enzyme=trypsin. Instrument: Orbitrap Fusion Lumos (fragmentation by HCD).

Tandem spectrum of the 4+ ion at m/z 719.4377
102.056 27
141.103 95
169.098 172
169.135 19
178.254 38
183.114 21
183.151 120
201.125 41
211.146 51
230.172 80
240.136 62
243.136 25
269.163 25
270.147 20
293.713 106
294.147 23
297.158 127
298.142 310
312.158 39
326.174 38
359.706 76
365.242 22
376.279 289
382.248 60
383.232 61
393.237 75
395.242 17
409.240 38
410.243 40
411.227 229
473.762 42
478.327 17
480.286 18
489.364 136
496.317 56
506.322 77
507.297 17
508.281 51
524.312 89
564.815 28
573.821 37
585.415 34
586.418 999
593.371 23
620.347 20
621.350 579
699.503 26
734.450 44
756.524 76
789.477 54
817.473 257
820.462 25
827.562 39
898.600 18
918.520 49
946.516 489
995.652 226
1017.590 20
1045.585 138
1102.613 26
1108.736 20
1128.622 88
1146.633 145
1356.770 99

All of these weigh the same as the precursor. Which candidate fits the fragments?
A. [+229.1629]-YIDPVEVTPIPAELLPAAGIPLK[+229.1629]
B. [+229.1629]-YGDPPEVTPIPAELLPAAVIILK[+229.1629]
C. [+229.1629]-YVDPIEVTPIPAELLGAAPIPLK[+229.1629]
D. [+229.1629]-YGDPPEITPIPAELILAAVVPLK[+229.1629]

A, [+229.1629]-YIDPVEVTPIPAELLPAAGIPLK[+229.1629]. In terms of matched b and y ions, the counts are 18 for A, 3 for B, 13 for C and 5 for D.

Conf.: 99%
Peak annotations:
m/z 102.056: imm(E)
m/z 141.103: internal-PA-CO
m/z 169.098: internal-PA
m/z 183.114: internal-VT-H2O
m/z 183.151: internal-PI-CO
m/z 201.125: internal-VT
m/z 211.146: internal-PI
m/z 230.172: intact tag
m/z 240.136: internal-PAA
m/z 243.136: internal-EL
m/z 293.713: y3++
m/z 297.158: internal-PAAG
m/z 298.142: internal-PAE
m/z 312.158: internal-DPV
m/z 326.174: internal-IDP
m/z 365.242: a1
m/z 376.279: y1
m/z 393.237: b1
m/z 410.243: internal-PAAGI
m/z 411.227: internal-IPAE
m/z 478.327: a2
m/z 489.364: y2
m/z 506.322: b2
m/z 507.297: internal-PAAGIP
m/z 508.281: internal-PIPAE
m/z 524.312: internal-PAELL
m/z 586.418: y3
m/z 621.350: b3
m/z 699.503: y4
m/z 756.524: y5
m/z 789.477: a5
m/z 817.473: b5
m/z 827.562: y6
m/z 898.600: y7
m/z 918.520: a6
m/z 946.516: b6
m/z 995.652: y8
m/z 1017.590: a7
m/z 1045.585: b7
m/z 1108.736: y9
m/z 1128.622: b8-H2O
m/z 1146.633: b8
m/z 1356.770: b10